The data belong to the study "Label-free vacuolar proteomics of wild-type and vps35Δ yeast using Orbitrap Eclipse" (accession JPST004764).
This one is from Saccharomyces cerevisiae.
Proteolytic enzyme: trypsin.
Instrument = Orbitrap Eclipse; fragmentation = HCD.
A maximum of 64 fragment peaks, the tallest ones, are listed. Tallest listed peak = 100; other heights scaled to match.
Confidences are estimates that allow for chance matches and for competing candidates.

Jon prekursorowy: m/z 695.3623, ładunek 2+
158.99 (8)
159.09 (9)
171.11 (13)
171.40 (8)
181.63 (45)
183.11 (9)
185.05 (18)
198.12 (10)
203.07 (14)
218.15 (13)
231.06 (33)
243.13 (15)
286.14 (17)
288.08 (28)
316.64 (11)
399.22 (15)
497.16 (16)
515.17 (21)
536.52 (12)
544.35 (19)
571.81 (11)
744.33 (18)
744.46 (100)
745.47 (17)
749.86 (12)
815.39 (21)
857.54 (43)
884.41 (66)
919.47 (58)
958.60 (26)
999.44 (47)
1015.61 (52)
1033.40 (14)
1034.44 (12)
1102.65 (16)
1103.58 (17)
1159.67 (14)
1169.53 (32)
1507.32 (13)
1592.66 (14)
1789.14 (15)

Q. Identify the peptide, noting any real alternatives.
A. DDGSGTISLLNVAK - 99%

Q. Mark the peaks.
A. 218.15 is y2 | 544.35 is y5 | 744.46 is y7 | 857.54 is y8 | 958.60 is y9 | 1015.61 is y10 | 1102.65 is y11 | 1159.67 is y12 | 231.06 is b2 | 288.08 is b3 | 571.81 is y12-NH3^2 | 515.17 is b6-H2O | 203.07 is a2 | 171.11 is int(VA)

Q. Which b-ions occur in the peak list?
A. b2 and b3.